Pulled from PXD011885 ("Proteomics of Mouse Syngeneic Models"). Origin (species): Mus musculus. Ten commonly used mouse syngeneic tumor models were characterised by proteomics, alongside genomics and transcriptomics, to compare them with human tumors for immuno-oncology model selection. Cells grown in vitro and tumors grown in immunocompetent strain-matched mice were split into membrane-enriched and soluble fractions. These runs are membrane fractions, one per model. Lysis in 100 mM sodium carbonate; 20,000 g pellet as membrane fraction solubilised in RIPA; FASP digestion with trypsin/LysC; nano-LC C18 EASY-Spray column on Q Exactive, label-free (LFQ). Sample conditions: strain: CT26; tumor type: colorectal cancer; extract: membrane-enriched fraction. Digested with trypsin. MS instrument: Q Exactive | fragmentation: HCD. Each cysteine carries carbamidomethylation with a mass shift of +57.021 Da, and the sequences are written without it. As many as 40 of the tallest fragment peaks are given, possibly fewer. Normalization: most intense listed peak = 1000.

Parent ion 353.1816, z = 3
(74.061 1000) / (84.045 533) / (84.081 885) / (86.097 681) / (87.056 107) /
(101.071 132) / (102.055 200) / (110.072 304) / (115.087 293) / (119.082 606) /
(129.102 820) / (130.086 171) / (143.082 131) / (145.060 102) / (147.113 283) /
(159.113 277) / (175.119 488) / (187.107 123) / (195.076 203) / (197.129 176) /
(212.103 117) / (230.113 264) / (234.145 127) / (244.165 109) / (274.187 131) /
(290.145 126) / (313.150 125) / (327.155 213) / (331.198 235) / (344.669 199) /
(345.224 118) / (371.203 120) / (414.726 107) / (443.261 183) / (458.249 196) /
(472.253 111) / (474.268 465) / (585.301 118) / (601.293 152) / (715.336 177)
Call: TQLNETHSK (99%)
Modified residues: none; Theoretical neutral mass: 1056.5200 Da; Precursor mass error: +2.8 ppm; Share of listed intensity explained: 57%; Bond coverage: 7 of 8; Measured neutral mass: 1056.523 Da
Ions assigned: y1(2+) (74.061), imm E-18 (84.045), imm K-17 (84.081), imm L/I (86.097), imm N (87.056), imm Q (101.071), imm E (102.055), imm H (110.072), y1-18 (129.102), y1-17 (130.086), y1 (147.113), b2-18 (212.103), b2 (230.113), y2 (234.145), y3 (371.203), y4 (472.253), y5 (601.293), y6 (715.336)